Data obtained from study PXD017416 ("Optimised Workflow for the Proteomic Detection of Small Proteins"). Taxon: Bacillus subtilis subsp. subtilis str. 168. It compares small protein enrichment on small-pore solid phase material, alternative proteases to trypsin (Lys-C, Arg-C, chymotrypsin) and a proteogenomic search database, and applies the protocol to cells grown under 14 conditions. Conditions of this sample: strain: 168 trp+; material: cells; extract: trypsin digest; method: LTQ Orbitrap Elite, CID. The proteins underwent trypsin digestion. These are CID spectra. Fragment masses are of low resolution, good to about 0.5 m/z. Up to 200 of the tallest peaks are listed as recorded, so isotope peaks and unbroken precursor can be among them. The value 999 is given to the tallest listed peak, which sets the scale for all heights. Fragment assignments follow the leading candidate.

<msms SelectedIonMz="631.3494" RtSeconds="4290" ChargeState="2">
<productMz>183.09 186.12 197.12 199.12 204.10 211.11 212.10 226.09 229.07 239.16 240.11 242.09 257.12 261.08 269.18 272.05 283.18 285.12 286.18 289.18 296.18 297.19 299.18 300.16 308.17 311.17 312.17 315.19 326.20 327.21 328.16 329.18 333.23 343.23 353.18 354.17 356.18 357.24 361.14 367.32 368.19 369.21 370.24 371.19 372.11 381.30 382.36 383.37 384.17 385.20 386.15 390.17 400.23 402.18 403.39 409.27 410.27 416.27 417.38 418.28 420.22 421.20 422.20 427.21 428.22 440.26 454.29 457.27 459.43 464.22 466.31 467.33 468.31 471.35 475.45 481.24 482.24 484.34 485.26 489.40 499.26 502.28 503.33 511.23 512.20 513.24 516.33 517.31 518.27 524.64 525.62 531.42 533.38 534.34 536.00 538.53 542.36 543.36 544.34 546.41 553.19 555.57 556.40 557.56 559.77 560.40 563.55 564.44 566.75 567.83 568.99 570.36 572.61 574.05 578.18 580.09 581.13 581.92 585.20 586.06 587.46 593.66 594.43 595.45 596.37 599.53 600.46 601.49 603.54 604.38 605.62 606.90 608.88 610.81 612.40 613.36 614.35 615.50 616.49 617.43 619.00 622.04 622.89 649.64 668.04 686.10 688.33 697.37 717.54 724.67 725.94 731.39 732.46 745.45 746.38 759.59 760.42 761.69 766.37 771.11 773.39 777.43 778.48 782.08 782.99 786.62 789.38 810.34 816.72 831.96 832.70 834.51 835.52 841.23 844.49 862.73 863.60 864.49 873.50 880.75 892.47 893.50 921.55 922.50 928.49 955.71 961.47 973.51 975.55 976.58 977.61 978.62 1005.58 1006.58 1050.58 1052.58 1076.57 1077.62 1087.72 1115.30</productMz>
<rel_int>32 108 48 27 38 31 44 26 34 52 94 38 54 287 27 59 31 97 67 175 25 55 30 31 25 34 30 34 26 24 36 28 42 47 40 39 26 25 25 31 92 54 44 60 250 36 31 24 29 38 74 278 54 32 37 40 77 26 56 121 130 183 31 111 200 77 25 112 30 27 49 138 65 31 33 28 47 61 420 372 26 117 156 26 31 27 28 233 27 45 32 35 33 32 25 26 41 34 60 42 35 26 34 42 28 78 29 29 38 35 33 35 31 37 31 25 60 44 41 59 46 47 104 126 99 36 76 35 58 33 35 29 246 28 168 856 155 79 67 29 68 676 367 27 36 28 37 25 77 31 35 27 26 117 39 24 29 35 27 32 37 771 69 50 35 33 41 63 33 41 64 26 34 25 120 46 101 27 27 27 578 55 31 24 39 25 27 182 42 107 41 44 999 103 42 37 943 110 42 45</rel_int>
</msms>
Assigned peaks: [(186.12, "b1"), (239.16, "b2-H2O"), (240.11, "b2-NH3"), (289.18, "y2"), (353.18, "b3-NH3"), (418.28, "y3"), (457.27, "a4"), (467.33, "b4-H2O"), (485.26, "b4"), (503.33, "y8²⁺"), (517.31, "y4"), (518.27, "y4 M+1"), (612.40, "y5-H2O"), (613.36, "y5-NH3"), (622.04, "parent-H2O²⁺"), (745.45, "b6"), (746.38, "b6 M+1"), (777.43, "y6"), (778.48, "y6 M+1"), (844.49, "b7"), (892.47, "y7"), (893.50, "y7 M+1"), (973.51, "b8"), (1005.58, "y8"), (1006.58, "y8 M+1"), (1076.57, "y9"), (1077.62, "y9 M+1")]
Shortlist:
- [Carbamidomethyl]-KAIDFLVENR | good
- K[Carbamidomethyl]AIDFLVENR | speculative
Precursor error: +1.3 ppm | Cleavages seen: 7 of 9 | Protein match: Trigger factor (tig, P80698) | Residues: 415-424 | Protein's organism: Bacillus subtilis | Order taken from the database: F5-L6, N9-R10